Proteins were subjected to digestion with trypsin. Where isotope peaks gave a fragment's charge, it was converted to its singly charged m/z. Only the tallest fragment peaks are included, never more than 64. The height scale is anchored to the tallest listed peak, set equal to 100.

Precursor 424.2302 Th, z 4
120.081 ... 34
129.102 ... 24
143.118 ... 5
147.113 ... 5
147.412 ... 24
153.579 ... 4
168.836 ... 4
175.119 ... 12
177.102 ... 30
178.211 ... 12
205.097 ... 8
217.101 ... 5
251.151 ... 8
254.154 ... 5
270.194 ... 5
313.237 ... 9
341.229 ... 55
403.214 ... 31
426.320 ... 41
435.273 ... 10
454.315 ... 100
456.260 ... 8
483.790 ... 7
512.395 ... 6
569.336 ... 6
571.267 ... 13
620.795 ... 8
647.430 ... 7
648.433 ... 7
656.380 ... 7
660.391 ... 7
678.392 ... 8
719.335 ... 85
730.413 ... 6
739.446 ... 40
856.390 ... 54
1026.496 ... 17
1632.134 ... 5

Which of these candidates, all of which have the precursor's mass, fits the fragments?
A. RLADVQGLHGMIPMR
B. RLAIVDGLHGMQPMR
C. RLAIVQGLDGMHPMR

RLAIVDGLHGMQPMR, listed as B. Per candidate, the matched b and y ions number 5 for A, 10 for B and 8 for C.

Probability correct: 99%
Fragment ions: 454.315 b4; 719.335 y6; 341.229 b3; 856.390 y7; 426.320 a4; 403.214 y3; 1026.496 y9; 571.267 y10 2+; 175.119 y1; 313.237 a3; 620.795 y11 2+; 251.151 internal LH; 270.194 b2